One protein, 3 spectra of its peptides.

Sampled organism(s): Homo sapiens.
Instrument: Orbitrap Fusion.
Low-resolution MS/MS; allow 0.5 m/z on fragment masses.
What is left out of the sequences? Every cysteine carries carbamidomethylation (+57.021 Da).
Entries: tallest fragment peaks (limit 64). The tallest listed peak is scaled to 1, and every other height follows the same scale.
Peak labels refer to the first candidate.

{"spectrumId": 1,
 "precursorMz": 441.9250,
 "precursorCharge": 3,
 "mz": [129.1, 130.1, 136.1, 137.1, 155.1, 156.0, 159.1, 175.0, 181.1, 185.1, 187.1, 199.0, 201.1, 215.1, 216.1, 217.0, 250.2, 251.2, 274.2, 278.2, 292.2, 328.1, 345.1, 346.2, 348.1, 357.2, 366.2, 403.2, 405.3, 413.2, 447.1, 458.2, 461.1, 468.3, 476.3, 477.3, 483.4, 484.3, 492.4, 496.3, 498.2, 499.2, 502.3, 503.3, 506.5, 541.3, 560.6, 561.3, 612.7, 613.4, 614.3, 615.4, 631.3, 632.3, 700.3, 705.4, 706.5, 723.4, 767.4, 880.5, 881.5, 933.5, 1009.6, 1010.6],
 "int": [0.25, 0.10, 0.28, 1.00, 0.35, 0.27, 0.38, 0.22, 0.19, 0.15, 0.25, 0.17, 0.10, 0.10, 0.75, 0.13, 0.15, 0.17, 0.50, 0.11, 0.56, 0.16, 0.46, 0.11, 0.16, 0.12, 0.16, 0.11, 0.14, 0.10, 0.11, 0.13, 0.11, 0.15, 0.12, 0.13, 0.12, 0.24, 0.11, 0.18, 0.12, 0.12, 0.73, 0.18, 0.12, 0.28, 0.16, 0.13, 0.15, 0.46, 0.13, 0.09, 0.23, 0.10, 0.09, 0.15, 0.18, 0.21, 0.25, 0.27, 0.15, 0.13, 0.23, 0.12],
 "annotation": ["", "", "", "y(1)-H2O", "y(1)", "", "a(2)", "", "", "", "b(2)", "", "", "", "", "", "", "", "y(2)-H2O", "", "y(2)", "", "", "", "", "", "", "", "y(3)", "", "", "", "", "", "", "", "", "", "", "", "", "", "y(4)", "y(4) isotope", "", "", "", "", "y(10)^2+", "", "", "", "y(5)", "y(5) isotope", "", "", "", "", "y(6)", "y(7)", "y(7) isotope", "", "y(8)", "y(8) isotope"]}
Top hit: VSQELK[Label:13C(6)15N(2)]EPLHK[Label:13C(6)15N(2)]
P(correct): 0.99

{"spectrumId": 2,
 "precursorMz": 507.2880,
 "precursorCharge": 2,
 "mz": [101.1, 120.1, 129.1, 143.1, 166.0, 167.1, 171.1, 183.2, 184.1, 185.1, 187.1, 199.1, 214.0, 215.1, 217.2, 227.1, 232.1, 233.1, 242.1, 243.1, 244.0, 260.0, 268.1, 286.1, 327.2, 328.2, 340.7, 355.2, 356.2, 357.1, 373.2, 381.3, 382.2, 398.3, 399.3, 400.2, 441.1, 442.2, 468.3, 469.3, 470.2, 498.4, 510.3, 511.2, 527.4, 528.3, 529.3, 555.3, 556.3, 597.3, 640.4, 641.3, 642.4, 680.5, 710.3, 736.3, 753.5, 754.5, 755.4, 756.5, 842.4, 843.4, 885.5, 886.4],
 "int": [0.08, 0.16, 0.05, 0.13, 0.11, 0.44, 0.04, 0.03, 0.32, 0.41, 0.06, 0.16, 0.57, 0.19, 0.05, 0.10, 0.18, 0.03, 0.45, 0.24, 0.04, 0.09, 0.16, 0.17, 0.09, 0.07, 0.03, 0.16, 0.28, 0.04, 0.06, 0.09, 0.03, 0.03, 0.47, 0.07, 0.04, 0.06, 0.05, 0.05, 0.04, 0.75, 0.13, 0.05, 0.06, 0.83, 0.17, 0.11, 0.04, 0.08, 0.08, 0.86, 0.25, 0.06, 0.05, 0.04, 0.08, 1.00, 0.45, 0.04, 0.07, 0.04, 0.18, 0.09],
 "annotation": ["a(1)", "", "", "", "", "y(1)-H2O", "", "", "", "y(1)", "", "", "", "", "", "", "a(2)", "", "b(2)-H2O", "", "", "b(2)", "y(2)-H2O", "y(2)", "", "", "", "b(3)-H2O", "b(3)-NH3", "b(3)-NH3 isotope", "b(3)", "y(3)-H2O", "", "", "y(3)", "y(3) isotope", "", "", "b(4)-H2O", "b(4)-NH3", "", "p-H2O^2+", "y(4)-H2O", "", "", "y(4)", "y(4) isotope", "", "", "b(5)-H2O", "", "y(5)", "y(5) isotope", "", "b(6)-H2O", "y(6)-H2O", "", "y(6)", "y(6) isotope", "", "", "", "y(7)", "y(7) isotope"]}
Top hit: QMLLELTR[Label:13C(6)15N(4)]
P(correct): 0.99

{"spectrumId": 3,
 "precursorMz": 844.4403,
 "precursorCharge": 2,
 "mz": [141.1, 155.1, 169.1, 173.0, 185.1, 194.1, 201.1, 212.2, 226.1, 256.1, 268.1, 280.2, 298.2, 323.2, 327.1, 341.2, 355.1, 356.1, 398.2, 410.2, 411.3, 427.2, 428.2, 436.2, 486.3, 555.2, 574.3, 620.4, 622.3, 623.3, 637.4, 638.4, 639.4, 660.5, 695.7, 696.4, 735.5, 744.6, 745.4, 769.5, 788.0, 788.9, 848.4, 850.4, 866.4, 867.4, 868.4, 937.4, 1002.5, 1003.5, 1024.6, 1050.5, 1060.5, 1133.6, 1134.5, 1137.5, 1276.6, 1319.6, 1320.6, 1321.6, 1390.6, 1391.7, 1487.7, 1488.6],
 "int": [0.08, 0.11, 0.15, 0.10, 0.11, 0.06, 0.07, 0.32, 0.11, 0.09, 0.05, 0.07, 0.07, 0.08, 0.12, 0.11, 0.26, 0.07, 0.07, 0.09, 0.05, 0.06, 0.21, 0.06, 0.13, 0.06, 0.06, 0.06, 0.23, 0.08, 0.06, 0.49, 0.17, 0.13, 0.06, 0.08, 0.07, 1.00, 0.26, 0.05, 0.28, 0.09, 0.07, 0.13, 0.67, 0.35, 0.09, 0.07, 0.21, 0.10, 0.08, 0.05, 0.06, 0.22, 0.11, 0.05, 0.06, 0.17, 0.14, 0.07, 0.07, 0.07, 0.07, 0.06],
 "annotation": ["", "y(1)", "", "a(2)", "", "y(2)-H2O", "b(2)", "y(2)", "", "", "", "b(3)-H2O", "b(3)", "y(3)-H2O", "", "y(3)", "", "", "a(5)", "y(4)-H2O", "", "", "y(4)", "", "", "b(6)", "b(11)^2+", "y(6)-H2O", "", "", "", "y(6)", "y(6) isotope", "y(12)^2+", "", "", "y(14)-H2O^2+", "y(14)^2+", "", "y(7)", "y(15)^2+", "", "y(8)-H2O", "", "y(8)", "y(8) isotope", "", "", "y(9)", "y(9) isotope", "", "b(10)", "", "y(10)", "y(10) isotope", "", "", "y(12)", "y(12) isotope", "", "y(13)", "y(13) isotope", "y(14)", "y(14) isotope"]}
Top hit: LSPAGEMK[Label:13C(6)15N(2)]PMPLSEGK[Label:13C(6)15N(2)]
P(correct): 0.99

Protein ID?
Bcl-2-like protein 13 (BCL2L13, Q9BXK5).

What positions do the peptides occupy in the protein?
VSQELKEPLHK (111-121), QMLLELTR (162-169), LSPAGEMKPMPLSEGK (443-458).

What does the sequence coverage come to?
The peptides include 35 of the 485 residues of the protein (7%).